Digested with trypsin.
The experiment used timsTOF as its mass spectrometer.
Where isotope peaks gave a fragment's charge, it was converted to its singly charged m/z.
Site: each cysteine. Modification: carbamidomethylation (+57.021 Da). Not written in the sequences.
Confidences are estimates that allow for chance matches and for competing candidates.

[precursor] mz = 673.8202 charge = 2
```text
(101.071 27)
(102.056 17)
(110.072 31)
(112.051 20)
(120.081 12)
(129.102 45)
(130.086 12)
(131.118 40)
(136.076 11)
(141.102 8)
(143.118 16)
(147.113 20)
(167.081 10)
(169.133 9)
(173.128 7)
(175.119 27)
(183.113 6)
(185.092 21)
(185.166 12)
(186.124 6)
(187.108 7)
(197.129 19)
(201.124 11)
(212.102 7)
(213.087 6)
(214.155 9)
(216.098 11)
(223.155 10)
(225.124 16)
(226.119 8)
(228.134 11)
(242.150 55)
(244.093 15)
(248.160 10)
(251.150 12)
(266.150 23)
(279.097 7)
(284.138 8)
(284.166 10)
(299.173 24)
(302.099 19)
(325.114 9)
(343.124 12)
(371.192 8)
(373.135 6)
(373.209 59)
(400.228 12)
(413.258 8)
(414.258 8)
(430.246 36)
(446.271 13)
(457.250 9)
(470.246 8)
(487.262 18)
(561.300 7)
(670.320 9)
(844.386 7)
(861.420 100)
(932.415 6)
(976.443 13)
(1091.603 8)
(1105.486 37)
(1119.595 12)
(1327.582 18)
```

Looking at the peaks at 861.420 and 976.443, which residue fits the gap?
The gap comes to 115.023. The residue that fits is aspartate (D), residue mass 115.027.

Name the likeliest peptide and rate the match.
LQEDPNYSPQR
Assignment confidence: 99%

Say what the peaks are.
861.420 y7; 242.150 b2; 1105.486 y9; 175.119 y1; 101.071 imm. Q; 487.262 y4; 102.056 imm. E; 225.124 b2-NH3; 976.443 y8; 400.228 y3; 136.076 imm. Y; 214.155 a2; 371.192 b3; 844.386 y7-NH3; 373.135 internal QED

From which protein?
Large proline-rich protein BAG6 (Bag6, Q9Z1R2), residues 1132 to 1142.

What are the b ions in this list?
b2 and b3.